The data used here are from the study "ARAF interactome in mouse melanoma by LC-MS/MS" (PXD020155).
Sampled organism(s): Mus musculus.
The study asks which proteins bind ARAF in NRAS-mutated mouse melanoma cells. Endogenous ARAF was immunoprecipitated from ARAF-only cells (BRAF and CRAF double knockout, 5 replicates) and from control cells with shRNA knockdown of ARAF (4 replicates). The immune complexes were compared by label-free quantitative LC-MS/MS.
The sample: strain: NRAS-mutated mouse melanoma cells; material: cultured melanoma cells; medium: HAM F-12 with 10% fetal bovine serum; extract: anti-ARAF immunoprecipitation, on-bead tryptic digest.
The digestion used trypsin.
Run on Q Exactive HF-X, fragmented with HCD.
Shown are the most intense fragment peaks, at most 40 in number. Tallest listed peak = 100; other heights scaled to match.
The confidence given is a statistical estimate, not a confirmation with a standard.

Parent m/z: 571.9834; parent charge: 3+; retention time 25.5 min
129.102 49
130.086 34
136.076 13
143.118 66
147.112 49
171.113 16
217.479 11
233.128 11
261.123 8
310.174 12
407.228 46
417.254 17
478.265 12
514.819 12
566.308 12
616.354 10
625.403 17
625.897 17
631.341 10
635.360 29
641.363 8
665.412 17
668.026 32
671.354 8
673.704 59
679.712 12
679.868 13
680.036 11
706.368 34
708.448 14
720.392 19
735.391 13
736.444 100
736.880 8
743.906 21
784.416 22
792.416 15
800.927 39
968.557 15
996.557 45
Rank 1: LNQSQDRAVRSALQK (0.90)
PTMs: none | Chemical formula: C70H124N26O24 | Calculated monoisotopic mass: 1712.9282 Da | Intensity explained: 30% | Cleavages seen: 5 of 14 | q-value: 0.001 | Source protein: 3'-5' exoribonuclease HELZ2 (Helz2, E9QAM5) | Position in protein: 2449-2463 | Observed mass: 1712.928 Da
Assignments: y1-H2O = 129.102 | y1-NH3 = 130.086 | y1 = 147.112 | y9++ = 514.819 | parent-NH3+++ = 566.308 | b13++ = 720.392 | y13-NH3++ = 735.391 | y13++ = 743.906 | b14++ = 784.416 | y14-NH3++ = 792.416 | y14++ = 800.927